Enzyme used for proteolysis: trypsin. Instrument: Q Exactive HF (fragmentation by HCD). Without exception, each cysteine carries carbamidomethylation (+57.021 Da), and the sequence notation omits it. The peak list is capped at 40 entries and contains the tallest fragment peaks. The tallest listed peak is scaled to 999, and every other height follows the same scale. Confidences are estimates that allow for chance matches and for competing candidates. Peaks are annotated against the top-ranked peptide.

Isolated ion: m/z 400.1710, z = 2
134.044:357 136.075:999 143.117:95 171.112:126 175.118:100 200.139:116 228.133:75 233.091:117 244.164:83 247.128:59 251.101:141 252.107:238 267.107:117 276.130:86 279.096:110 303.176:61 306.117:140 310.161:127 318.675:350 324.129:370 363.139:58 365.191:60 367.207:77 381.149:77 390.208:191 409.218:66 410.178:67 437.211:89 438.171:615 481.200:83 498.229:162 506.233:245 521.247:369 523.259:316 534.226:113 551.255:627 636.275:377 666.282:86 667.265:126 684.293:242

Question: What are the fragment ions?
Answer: 136.075 is imm(Y); 175.118 is y1; 251.101 is a2; 279.096 is b2; 303.176 is y3; 390.208 is y4; 521.247 is y5; 636.275 is y6

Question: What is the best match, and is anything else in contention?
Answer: YDMSGAR
Chance of being right: 0.99